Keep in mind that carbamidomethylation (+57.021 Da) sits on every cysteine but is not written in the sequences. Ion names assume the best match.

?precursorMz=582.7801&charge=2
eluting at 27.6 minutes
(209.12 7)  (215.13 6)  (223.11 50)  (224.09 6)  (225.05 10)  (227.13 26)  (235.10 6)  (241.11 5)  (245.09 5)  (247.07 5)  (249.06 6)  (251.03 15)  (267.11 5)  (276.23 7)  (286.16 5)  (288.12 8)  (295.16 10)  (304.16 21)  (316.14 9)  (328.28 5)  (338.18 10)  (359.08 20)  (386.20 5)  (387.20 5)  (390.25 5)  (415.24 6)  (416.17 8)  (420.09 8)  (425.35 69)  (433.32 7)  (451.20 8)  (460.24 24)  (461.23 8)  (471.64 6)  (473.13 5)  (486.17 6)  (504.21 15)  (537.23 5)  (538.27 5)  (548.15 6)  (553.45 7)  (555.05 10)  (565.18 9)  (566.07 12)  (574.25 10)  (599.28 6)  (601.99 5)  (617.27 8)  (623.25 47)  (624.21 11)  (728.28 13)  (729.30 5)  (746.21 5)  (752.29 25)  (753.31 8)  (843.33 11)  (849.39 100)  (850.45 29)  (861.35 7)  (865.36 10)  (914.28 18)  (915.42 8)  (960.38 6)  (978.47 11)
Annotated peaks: 359.08 [y3], 460.24 [y4], 623.25 [y5], 752.29 [y6], 849.39 [y7], 425.35 [y7²⁺], 978.47 [y8], 316.14 [b3], 960.38 [y8-H2O], 288.12 [y2 or a3], 461.23 [y4 isotope], 624.21 [y5 isotope], 753.31 [y6 isotope], 850.45 [y7 isotope]
Peptide matches:
1. GEEPEYTALR	confident
Modifications: none; Elemental formula: C50H77N13O19; Precursor mass error: -0.2 ppm; Bonds covered: 6 of 9; From protein: ADP-ribose pyrophosphatase (nudF, P54570); Location: 82-91; Precursor neutral mass: 1163.546 Da; Order not fixed by the main ion series: G1-E2, A8-R10

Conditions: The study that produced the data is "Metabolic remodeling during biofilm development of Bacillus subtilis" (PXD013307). Species sampled: Bacillus subtilis subsp. subtilis NCIB 3610 = ATCC 6051 = DSM 10. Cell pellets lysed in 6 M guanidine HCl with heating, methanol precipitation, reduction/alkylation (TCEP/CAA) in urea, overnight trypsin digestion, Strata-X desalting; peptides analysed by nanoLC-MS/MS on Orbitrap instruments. The sample: strain: NCIB 3610; material: pellicle biofilm cells; time: 32 h. Protein cleavage by trypsin. The peptide ions were fragmented by HCD. Fragment tolerance: 0.5 m/z.